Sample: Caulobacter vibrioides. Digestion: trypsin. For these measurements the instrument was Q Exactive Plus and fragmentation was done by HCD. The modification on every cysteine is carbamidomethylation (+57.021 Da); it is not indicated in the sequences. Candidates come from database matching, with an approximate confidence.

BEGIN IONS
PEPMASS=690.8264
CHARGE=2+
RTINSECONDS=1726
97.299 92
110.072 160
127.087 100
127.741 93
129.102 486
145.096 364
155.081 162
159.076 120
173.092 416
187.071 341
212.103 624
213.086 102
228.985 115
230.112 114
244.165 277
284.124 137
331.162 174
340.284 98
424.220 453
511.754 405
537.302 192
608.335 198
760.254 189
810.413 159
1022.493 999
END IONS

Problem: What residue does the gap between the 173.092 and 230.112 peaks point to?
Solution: Gap of 57.020 observed, consistent with residue mass 57.021 for glycine (G).

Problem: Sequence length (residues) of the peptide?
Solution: Residues: 14.

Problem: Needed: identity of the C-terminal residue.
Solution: Lysine (K).

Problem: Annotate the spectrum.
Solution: 424.220 is y4, 537.302 is y5 +I, 608.335 is y6 +A, 810.413 is y8 +AM, 1022.493 is y10 +PD, 511.754 is y10^2+, 173.092 is b2 +AT, 230.112 is b3 +G, 129.102 is y1-H2O, 155.081 is b2-H2O, 212.103 is b3-H2O, 145.096 is a2, 159.076 is int(TG), 187.071 is int(GE), 213.086 is int(PD), 284.124 is int(GEP)

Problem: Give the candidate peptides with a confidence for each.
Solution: ATGEPDAMAIGYGK
Assignment confidence: confident, 99%

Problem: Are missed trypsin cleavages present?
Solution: None present.

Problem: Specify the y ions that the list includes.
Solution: y4, y5, y6, y8 and y10.

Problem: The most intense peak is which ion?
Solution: The peak at m/z 1022.493 is the ion y10, which here means the last 10 residues (PDAMAIGYGK), charge 1+.

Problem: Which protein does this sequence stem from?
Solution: Acetyl-coenzyme A carboxylase carboxyl transferase subunit beta (accD, B8H660), residues 122 to 135.